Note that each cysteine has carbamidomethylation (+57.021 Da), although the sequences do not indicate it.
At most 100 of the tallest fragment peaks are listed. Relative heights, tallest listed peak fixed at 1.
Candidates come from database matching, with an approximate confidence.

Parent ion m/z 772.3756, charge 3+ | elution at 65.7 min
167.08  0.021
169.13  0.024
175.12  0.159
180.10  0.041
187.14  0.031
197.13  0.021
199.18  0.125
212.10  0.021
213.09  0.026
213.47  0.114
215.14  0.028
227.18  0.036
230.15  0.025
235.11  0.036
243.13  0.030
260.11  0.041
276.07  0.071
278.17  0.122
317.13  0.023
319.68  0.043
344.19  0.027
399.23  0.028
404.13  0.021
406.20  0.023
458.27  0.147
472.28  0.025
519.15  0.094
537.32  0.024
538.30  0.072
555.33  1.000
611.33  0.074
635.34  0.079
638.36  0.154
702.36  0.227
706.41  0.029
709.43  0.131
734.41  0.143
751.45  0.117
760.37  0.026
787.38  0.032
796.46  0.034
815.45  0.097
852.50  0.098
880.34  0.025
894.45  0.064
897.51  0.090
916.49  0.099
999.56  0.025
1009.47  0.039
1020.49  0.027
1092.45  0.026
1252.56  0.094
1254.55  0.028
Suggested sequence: KTLEYVCDQDFTLM[+15.9949]PPVSR
Confidence: 99%
Alternative assignments: none close
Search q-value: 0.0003 | Protein: C3/C5 convertase (DPMN_149684, A0A9D4J5J2) | Species: Dreissena polymorpha
Fragment ions:
mz,ion
175.12,y1
458.27,y4
555.33,y5
278.17,y5 2+
702.36,y6
815.45,y7
916.49,y8
230.15,b2
472.28,b4
635.34,b5
734.41,b6
894.45,b7
1009.47,b8
1252.56,b10
344.19,y3-NH3
537.32,y5-H2O
538.30,y5-NH3
638.36,y6-CH4SO
751.45,y7-CH4SO
852.50,y8-CH4SO
999.56,y9-CH4SO
706.41,a6
169.13,internal PV-CO
187.14,internal TL-CO
197.13,internal PV
215.14,internal TL
243.13,internal LE
260.11,internal VC
276.07,internal CD
404.13,internal CDQ
519.15,internal CDQD

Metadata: Species sampled: Dreissena polymorpha. Protein digestion was performed with trypsin. Acquisition instrument: Q Exactive HF.